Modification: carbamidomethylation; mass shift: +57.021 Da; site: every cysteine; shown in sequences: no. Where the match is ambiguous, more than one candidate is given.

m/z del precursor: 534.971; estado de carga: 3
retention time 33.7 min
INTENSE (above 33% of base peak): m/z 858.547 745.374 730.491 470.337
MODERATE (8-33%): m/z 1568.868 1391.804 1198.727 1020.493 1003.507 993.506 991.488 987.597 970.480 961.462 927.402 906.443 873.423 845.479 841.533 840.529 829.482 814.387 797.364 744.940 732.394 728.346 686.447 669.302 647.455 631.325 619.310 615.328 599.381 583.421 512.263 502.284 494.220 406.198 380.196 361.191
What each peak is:
mz,ion
470.34,y(4)
502.28,int PGHPL
583.42,y(5)
599.38,y(10) 2+
631.33,int PGHPLE
728.35,b(7)-NH3
730.49,y(6)
744.94,y(13) 2+
745.37,b(7)
841.53,y(7)-NH3
858.55,y(7)
873.42,b(8)
987.60,y(8)
1020.49,b(9)
1391.80,y(12)
First choice: NPGHPLEQFIPLLK
Est. probability: 99%
PTMs: none; Elemental formula: C76H119N19O19; Explained intensity: 57%; Backbone bonds with an ion: 8 of 13; Measured neutral mass: 1601.891 Da; Residues the ladder does not order: G3-H4, P5-L6, P11-K14

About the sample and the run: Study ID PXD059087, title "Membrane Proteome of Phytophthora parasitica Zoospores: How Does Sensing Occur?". Taxon: Phytophthora nicotianae. Recorded for this sample: material: zoospore flagella membrane fraction; time: zoospore stage; medium: V8 liquid medium, then 2% water agar for 7 days, zoospores released in water; extract: membrane-enriched (Mem-PER), SDS-PAGE gel band in-gel tryptic digest. For digestion, trypsin was used. Instrument = timsTOF Pro.